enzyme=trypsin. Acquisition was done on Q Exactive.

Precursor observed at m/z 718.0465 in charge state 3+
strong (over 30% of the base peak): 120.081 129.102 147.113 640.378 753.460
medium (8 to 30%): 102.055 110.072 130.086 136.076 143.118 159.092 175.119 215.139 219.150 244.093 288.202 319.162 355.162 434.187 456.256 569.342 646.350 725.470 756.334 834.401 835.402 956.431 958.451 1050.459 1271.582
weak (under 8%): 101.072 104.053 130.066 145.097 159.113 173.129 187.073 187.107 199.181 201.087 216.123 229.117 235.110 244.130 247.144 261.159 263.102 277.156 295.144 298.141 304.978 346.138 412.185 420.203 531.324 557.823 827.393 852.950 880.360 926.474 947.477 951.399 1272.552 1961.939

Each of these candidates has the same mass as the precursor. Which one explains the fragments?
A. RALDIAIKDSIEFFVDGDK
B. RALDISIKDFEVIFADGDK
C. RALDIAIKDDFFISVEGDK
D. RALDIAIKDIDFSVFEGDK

Option A. Matched ions (b and y): 10 for A, 5 for B, 7 for C and 8 for D.

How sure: 99%
Labelled peaks: 120.081 (imm F), 129.102 (y1-H2O), 640.378 (b6), 753.460 (b7), 147.113 (y1), 456.256 (b4), 130.086 (y1-NH3), 569.342 (b5), 1271.582 (y11), 725.470 (a7), 434.187 (y4), 956.431 (y8), 102.055 (imm E), 319.162 (y3), 827.393 (y7), 244.130 (y2-H2O)